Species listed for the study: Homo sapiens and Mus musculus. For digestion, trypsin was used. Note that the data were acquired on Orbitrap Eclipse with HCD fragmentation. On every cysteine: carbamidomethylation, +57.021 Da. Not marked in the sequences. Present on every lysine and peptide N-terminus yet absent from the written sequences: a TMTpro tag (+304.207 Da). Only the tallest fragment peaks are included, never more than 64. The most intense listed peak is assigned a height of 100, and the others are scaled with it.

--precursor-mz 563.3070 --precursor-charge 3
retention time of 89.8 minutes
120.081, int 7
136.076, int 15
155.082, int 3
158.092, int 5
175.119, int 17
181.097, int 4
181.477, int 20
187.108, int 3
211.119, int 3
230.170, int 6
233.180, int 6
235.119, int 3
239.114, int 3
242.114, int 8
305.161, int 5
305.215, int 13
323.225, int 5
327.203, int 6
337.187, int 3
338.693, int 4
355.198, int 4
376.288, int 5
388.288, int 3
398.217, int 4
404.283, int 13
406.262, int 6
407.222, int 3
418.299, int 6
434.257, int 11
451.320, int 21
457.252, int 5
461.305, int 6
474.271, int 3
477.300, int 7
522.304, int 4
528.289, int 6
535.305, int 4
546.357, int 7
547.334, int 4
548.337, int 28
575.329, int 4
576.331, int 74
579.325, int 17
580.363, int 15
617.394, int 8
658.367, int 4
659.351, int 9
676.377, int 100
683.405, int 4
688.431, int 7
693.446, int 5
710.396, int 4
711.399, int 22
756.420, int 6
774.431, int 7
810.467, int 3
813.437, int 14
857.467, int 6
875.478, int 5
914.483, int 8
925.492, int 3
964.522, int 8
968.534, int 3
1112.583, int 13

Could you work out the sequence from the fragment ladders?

The precursor appears at m/z 563.3070 with charge 3+; its neutral mass is 1686.899 Da.

y ions: C-terminus first, starting mass water plus a proton (19.018):
y1 175.119: +156.101 = R
y 522.304: +347.185 = unidentified residues
y 579.325: +57.021 = G
y 676.377: +97.052 = P
y 813.437: +137.060 = H
y 914.483: +101.046 = T
y 1112.583: +198.100 = a gap consistent with P + T
The whole peptide (MH+) lies 575.32 above the last y ion, matching a gap consistent with D + R, after taking off the terminal +304.21

The b series is read from the N-terminus and starts from a proton (1.007):
b1 404.283: +403.276 = V with the terminal +304.21
b2 461.305: +57.022 = G
b3 576.331: +115.026 = D
b5 774.431: +198.100 = a gap consistent with P + T
b6 875.478: +101.047 = T

Partial sequence: VGD[198.100 Da]THPG[347.185 Da]R.

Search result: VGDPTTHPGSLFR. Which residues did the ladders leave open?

198.100: PT, 198.100 by calculation
347.185: SLF, 347.185 by calculation
The peptide's calculated mass is 1686.901 Da.

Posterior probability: 99%
Fragment annotation: 120.081 imm(F) | 155.082 internal PG | 158.092 y1-NH3 | 175.119 y1 | 211.119 internal TH-CO | 235.119 internal HP | 239.114 internal TH | 242.114 internal PGS | 305.161 y2-NH3 | 305.215 tag ion | 338.693 y6^2 | 355.198 internal PGSL | 376.288 a1 | 398.217 y7-H2O^2 | 404.283 b1 | 407.222 y7^2 | 461.305 b2 | 522.304 y4 | 548.337 a3 | 576.331 b3 | 579.325 y5 | 658.367 y6-H2O | 659.351 y6-NH3 | 676.377 y6 | 756.420 b5-H2O | 774.431 b5 | 813.437 y7 | 857.467 b6-H2O | 875.478 b6 | 914.483 y8 | 1112.583 y10